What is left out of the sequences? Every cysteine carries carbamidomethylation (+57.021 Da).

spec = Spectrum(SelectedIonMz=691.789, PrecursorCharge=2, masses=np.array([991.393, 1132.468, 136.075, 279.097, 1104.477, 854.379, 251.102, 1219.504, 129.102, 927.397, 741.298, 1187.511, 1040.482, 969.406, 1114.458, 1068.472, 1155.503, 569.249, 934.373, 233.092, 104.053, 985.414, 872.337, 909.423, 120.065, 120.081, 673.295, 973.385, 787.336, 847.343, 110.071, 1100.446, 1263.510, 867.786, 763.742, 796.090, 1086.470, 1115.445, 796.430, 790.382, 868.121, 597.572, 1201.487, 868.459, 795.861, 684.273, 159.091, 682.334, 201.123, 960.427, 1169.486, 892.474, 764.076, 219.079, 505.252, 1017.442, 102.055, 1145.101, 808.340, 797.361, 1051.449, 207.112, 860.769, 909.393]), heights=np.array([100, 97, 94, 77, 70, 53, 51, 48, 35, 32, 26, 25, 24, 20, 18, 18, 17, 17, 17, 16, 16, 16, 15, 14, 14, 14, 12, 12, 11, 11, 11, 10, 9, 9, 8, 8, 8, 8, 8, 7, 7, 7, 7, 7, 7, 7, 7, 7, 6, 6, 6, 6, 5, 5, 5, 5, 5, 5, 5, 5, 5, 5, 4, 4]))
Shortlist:
1. YDLGM(+15.99)NHLGDMT (prob. 0.99)
Mods: oxidation on M5; Formula: C57H87N15O21S2; Monoisotopic mass: 1381.5642 Da; Intensity explained: 67%; Bond coverage: 11 of 11; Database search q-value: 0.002; Order not shown by the fragments: none
Identified fragments: y1 +T = 120.065, y2 +M = 251.102, y6 = 673.295, y7 +N = 787.336, y8 +M(+15.99) = 934.373, y9 +G = 991.393, y10 +L = 1104.477, y11 +D = 1219.504, b2 +YD = 279.097, b7 = 847.343, b8 +L = 960.427, b9 +G = 1017.442, b10 +D = 1132.468, b11 +M = 1263.510, y1-H2O = 102.055, y2-H2O = 233.092, y9-CH4SO = 927.397, y9-H2O = 973.385, y10-CH4SO = 1040.482, y10-H2O = 1086.470, y11-CH4SO = 1155.503, y11-H2O = 1201.487, b10-CH4SO = 1068.472, b10-H2O = 1114.458, b10-NH3 = 1115.445, immonium M = 104.053, immonium H = 110.071, immonium Y = 136.075

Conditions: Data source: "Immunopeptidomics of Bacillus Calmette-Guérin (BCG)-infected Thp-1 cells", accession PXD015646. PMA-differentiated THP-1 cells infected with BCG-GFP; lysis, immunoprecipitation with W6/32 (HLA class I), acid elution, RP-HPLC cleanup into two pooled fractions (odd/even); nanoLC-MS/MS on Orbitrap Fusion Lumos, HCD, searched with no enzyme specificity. Recorded for this sample: organism: Homo sapiens infected with Mycobacterium bovis BCG; strain: THP-1; material: macrophage-like cells (PMA-differentiated); treatment: infection with BCG-GFP; extract: HLA class I-bound peptides (W6/32 immunoprecipitation); fraction: pooled even HPLC fractions. The analysis was done without digesting the sample with a protease. The experiment used Orbitrap Fusion Lumos as its mass spectrometer.